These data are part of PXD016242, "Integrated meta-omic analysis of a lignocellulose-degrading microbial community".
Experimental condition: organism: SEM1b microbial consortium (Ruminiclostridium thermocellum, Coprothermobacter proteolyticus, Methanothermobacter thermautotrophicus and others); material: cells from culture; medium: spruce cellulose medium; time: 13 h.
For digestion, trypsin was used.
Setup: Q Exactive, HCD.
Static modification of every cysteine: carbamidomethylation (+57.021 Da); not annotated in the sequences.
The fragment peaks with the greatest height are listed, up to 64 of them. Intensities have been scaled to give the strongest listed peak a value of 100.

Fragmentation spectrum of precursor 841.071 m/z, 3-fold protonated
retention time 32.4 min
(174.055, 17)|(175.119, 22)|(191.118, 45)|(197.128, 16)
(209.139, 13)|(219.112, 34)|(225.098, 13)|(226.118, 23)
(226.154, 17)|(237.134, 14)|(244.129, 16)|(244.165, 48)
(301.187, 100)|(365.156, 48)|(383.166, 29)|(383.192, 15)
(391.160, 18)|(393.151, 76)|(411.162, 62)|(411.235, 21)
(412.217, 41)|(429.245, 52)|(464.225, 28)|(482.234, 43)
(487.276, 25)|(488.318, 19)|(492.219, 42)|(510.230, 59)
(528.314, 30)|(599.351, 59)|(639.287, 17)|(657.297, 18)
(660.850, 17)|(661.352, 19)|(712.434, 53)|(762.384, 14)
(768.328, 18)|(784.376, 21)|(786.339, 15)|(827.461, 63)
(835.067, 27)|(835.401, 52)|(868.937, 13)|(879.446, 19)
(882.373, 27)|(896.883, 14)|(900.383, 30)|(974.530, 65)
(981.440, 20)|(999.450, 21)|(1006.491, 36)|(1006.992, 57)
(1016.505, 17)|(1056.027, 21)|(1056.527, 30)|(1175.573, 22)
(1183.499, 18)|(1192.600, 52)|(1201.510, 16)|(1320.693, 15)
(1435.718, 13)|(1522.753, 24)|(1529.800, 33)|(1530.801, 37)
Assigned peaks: 244.165 -> y2 | 301.187 -> y3 | 429.245 -> y4 | 528.314 -> y5 | 599.351 -> y6 | 712.434 -> y7 | 827.461 -> y8 | 974.530 -> y9 | 1192.600 -> y10 | 1320.693 -> y11 | 660.850 -> y11++ | 1435.718 -> y12 | 1522.753 -> y13 | 1006.491 -> y17++ | 1056.027 -> y18++ | 411.162 -> b4 | 510.230 -> b5 | 657.297 -> b6 | 786.339 -> b7 | 900.383 -> b8 | 999.450 -> b9 | 1201.510 -> b11 | 226.154 -> y2-H2O | 411.235 -> y4-H2O | 412.217 -> y4-NH3 | 1175.573 -> y10-NH3 | 393.151 -> b4-H2O | 492.219 -> b5-H2O | 639.287 -> b6-H2O | 768.328 -> b7-H2O | 882.373 -> b8-H2O | 981.440 -> b9-H2O | 1183.499 -> b11-H2O | 896.883 -> b15-NH3++ | 383.166 -> a4 | 482.234 -> a5 | 835.067 -> parent-H2O+++ | 835.401 -> parent-NH3+++ | 209.139 -> HV-CO internal | 225.098 -> SH internal | 237.134 -> HV internal | 244.129 -> DK internal | 391.160 -> FEN internal | 661.352 -> y11++ iso1 | 1006.992 -> y17++ iso1 | 1056.527 -> y18++ iso1
Sequence: EGSHVFENVSDKW[Dioxidation]FDIAVQGPK
ID confidence: good
Modified residues: dioxidation on W13 | Monoisotopic mass: 2520.1921 Da | Intensity explained: 77% | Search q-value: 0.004 | Protein match: Aminomethyltransferase (gcvT, B5Y9D5) | Protein positions: 130-151 | Species: Coprothermobacter proteolyticus | Neutral mass: 2520.191 Da | Order not fixed by the main ion series: E1-H4, P21-K22